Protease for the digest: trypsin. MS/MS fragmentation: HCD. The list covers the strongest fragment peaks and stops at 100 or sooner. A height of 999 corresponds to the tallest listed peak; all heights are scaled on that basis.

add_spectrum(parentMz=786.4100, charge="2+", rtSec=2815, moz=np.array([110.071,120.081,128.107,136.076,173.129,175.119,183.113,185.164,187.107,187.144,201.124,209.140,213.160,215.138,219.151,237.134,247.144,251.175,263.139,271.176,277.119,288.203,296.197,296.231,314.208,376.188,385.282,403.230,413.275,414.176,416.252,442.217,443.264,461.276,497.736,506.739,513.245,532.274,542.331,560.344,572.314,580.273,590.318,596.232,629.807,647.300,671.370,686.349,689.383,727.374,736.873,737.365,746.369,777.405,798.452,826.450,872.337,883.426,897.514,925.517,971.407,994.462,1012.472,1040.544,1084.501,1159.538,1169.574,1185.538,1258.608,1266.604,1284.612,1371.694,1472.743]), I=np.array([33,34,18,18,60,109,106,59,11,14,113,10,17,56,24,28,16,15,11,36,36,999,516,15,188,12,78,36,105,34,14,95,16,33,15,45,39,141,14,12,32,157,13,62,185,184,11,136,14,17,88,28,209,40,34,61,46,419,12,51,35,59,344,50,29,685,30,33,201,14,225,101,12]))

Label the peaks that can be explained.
{"y1": 175.119, "y2": 288.203, "y3": 403.230, "y4": 532.274, "y5": 647.300, "y6": 746.369, "y7": 883.426, "y7^2+": 442.217, "y8": 1012.472, "y8^2+": 506.739, "y9": 1159.538, "y9^2+": 580.273, "y10": 1258.608, "y10^2+": 629.807, "y11": 1371.694, "y11^2+": 686.349, "y12": 1472.743, "y12^2+": 736.873, "b2": 201.124, "b3": 314.208, "b4": 413.275, "b5": 560.344, "b6": 689.383, "b7": 826.450, "b8": 925.517, "b9": 1040.544, "b10": 1169.574, "b11": 1284.612, "y2-NH3": 271.176, "y8-H2O": 994.462, "y8-H2O^2+": 497.736, "b2-H2O": 183.113, "b3-H2O": 296.197, "b5-H2O": 542.331, "b11-H2O": 1266.604, "a2": 173.129, "a4": 385.282, "a7": 798.452, "a8": 897.514, "prec-H2O^2+": 777.405, "int. LV-CO": 185.164, "int. TL-CO": 187.144, "int. HV-CO": 209.140, "int. LV": 213.160, "int. TL": 215.138, "int. VF-CO": 219.151, "int. HV": 237.134, "int. VF": 247.144, "int. FE": 277.119, "int. VFE": 376.188, "int. FEH": 414.176, "int. TLVF": 461.276, "int. VFEH": 513.245, "immonium H": 110.071, "immonium F": 120.081}

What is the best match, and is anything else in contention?
VTLVFEHVDQ[Deamidated]DLR (0.99)

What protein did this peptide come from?
Cyclin-dependent kinase 4 (CDK4, P11802), residues 89 to 101.

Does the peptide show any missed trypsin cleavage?
Zero.